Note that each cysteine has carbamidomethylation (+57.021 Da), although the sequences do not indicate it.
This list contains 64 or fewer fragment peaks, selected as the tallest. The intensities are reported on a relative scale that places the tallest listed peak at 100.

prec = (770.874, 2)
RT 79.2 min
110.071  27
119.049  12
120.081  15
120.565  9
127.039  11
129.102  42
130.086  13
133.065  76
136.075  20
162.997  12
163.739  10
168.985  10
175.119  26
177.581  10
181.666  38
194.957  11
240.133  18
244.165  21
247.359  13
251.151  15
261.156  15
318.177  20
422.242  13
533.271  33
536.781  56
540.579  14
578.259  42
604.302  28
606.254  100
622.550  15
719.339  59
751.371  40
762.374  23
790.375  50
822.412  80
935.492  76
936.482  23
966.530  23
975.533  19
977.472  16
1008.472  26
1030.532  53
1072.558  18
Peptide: (pyro)-QEDLHLAFASGAGNK [99%]
Mods: cyclisation to pyroglutamate on the N-terminus | Calculated mass: 1539.7318 Da | Matched intensity: 62% | Bonds covered: 8 of 14 | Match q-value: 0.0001 | Neutral mass: 1539.733 Da | Residues whose order the peaks leave open: Q1-L4, S10-A12, N14-K15
Ions assigned:
ion	m/z
b5	606.254
y9	822.412
y10	935.492
b6	719.339
y11^2	536.781
b7	790.375
a5	578.259
y1-H2O	129.102
y8	751.371
y6	533.271
y7	604.302
immonium H	110.071
b9	1008.472
p-NH3^2	762.374
y3	318.177
y11	1072.558
y2	261.156
immonium F	120.081
LH internal	251.151
y1-NH3	130.086

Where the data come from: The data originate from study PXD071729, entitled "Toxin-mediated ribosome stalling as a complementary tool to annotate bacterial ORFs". The sample was taken from Mycobacterium tuberculosis H37Rv. Proteins were digested with trypsin. Acquisition instrument: Orbitrap Eclipse.